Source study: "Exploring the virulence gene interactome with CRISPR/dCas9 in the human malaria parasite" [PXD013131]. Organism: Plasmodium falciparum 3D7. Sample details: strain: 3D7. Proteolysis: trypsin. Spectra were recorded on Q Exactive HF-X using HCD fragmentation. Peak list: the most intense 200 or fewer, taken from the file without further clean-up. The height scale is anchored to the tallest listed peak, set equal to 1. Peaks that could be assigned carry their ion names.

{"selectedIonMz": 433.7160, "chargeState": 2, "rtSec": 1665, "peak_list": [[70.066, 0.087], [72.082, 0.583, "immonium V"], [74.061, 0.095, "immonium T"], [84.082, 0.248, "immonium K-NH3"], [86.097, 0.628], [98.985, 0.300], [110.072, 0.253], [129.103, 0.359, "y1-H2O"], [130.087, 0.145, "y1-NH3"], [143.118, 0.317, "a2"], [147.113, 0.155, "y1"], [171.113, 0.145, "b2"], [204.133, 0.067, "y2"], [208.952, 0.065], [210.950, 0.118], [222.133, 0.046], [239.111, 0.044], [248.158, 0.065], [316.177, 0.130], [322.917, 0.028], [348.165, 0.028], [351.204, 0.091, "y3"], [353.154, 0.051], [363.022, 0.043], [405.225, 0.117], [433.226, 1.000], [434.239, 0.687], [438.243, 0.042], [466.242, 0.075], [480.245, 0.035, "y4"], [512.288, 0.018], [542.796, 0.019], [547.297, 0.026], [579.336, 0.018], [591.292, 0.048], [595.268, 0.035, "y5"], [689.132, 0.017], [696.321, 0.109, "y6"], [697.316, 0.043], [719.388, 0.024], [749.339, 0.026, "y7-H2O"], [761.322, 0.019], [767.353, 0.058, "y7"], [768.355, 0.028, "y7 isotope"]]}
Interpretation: VATDEFGK, probability 99%
Modified residues: none | Formula: C38H59N9O14 | Monoisotopic mass: 865.4181 Da | Mass error: -0.8 ppm | Matched intensity: 38% | Observed mass: 865.417 Da